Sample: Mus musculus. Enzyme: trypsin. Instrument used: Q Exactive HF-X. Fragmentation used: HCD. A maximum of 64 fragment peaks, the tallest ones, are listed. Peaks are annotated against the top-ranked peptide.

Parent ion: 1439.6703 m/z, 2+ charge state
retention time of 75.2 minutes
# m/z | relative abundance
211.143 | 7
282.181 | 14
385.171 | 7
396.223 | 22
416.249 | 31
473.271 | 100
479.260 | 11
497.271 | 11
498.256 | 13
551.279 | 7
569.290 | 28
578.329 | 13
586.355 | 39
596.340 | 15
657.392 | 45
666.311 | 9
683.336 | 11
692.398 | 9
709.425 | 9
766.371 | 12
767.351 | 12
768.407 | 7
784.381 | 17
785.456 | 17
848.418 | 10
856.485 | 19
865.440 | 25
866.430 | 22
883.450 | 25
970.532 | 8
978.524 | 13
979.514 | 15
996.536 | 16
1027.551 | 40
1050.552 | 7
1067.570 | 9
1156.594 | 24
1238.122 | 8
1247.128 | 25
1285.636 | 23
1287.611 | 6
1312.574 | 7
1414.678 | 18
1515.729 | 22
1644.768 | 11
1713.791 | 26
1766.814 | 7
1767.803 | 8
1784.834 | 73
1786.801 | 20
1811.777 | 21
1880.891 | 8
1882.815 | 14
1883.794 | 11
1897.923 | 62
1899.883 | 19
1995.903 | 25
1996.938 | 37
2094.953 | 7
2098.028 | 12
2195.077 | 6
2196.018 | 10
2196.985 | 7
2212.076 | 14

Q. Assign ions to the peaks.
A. 416.249 (y4), 473.271 (y5), 586.355 (y6), 657.392 (y7), 785.456 (y8), 856.485 (y9), 970.532 (y10), 1027.551 (y11), 1156.594 (y12), 1285.636 (y13), 1414.678 (y14), 1515.729 (y15), 1644.768 (y16), 1811.777 (y17), 1882.815 (y18), 1995.903 (y19), 2094.953 (y20), 2196.018 (y21), 385.171 (b4), 498.256 (b5), 569.290 (b6), 683.336 (b7), 784.381 (b8), 883.450 (b9), 996.536 (b10), 1067.570 (b11), 1713.791 (y17-H3PO4), 1784.834 (y18-H3PO4), 1897.923 (y19-H3PO4), 2098.028 (y21-H3PO4), 2212.076 (y22-H3PO4), 1247.128 (y25-H3PO4++), 1287.611 (y25-NH3++), 551.279 (b6-H2O), 666.311 (b7-NH3), 766.371 (b8-H2O), 767.351 (b8-NH3), 865.440 (b9-H2O), 866.430 (b9-NH3), 978.524 (b10-H2O), 979.514 (b10-NH3), 1050.552 (b11-NH3), 211.143 (internal PL), 282.181 (internal PLA), 396.223 (internal PLAN), 497.271 (internal PLANT), 596.340 (internal PLANTV)

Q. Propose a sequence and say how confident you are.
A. SAEPLANTVLAS(ph)ETEEEGNAQALGPTAK, probability 0.98

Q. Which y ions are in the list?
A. y4, y5, y6, y7, y8, y9, y10, y11, y12, y13, y14, y15, y16, y17, y18, y19, y20 and y21.

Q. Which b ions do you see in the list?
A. b4, b5, b6, b7, b8, b9, b10 and b11.